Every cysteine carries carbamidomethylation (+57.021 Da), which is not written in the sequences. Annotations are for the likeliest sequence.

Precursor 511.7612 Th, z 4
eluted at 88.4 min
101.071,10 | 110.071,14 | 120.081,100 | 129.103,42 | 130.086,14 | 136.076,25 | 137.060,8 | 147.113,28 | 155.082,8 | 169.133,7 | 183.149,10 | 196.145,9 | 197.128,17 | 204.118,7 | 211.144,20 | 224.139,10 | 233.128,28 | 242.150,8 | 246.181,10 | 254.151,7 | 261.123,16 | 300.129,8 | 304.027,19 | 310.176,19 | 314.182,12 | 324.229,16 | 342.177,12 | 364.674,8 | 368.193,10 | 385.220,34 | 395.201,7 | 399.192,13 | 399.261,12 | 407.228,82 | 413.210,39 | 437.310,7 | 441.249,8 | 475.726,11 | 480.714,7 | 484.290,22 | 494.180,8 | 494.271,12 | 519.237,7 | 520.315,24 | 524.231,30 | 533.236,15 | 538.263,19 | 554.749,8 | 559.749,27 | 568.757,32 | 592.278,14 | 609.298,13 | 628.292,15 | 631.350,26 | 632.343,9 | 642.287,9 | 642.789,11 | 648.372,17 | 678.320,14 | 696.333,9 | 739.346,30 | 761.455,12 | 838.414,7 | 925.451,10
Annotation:
- 147.113: y1 +K
- 310.176: y2 +Y
- 407.228: y3 +P
- 204.118: y3++
- 520.315: y4 +L
- 648.372: y5 +Q
- 761.455: y6 +I
- 364.674: b6++
- 533.236: b9++ +SYS
- 568.757: b10++ +A
- 642.287: b11++ +F
- 129.103: y1-H2O
- 130.086: y1-NH3
- 631.350: y5-NH3
- 480.714: b8-H2O++
- 524.231: b9-H2O++
- 559.749: b10-H2O++
- 183.149: int(LP-CO)
- 211.144: int(LP)
- 233.128: int(PY-CO)
- 242.150: int(IQ)
- 261.123: int(PY)
- 101.071: imm Q
- 110.071: imm H
- 120.081: imm F
- 136.076: imm Y
- 642.789: b11++ 13C
Rank 1: KDSM[+15.9949]IHSYSAFIQLPYK (0.99)
PTMs: oxidation on M4
Formula: C94H142N22O27S
Calculated mass: 2043.0135 Da
Error: +1.0 ppm
Cleavages seen: 9 of 16
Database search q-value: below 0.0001
Observed mass: 2043.016 Da

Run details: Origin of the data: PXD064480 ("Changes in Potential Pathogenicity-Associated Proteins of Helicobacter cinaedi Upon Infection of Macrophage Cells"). Sample species: Helicobacter cinaedi CCUG 18818 = ATCC BAA-847. Proteome of Helicobacter cinaedi strain BAA-847 was profiled under standard culture conditions and after 24 h infection of M1-type macrophages derived from donor blood, to find proteins linked to pathogenicity and foam cell formation. Sample conditions: strain: ATCC BAA-847. Protein digestion was performed with trypsin. Spectra from Q Exactive HF.